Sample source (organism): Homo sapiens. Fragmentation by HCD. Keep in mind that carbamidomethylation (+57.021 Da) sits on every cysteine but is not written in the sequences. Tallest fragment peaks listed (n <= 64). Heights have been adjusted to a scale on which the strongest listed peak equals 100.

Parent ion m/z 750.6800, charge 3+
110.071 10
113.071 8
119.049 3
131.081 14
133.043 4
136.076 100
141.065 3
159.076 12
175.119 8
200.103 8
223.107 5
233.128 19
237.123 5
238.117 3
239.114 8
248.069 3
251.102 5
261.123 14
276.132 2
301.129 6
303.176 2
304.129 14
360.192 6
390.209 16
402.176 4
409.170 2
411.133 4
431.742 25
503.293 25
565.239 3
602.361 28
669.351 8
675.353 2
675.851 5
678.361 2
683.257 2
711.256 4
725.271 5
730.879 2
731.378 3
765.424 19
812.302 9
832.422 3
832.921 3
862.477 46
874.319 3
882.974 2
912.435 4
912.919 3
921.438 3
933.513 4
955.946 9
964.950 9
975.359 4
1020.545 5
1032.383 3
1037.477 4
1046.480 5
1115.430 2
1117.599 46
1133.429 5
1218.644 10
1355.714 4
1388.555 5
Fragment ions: y1 (175.119) | y2 (303.176) | y3 (390.209) | y4 (503.293) | y5 (602.361) | y6 (765.424) | y7 (862.477) | y7 2+ (431.742) | y8 (933.513) | y9 (1020.545) | y10 (1117.599) | y11 (1218.644) | y12 (1355.714) | y12 2+ (678.361) | y15 2+ (921.438) | y16 2+ (964.950) | y17 2+ (1046.480) | b2 (159.076) | b4 (409.170) | b8 (1032.383) | b9 (1133.429) | b12 (1388.555) | y12-H2O 2+ (669.351) | y15-H2O 2+ (912.435) | y15-NH3 2+ (912.919) | y16-H2O 2+ (955.946) | y17-H2O 2+ (1037.477) | b2-H2O (141.065) | b3-H2O (304.129) | b9-H2O (1115.430) | a2 (131.081) | int. YS-CO (223.107) | int. PY-CO (233.128) | int. HT (239.114) | int. SC (248.069) | int. YS (251.102) | int. PY (261.123) | int. YH (301.129) | int. PYV (360.192) | int. YHT (402.176) | int. YSC (411.133) | int. YYHT (565.239) | imm(H) (110.071) | imm(C(cam)) (133.043) | imm(Y) (136.076)
Best hit: GTYSCYYHTPSAPYVLSQR [99%]
PTMs: only the fixed ones | Elemental formula: C101H144N26O31S | Calculated monoisotopic mass: 2249.0212 Da | Precursor mass error: -1.3 ppm | Cleavages seen: 15 of 18 | Organism: Homo sapiens | Order taken from the database: G1-T2, C5-Y7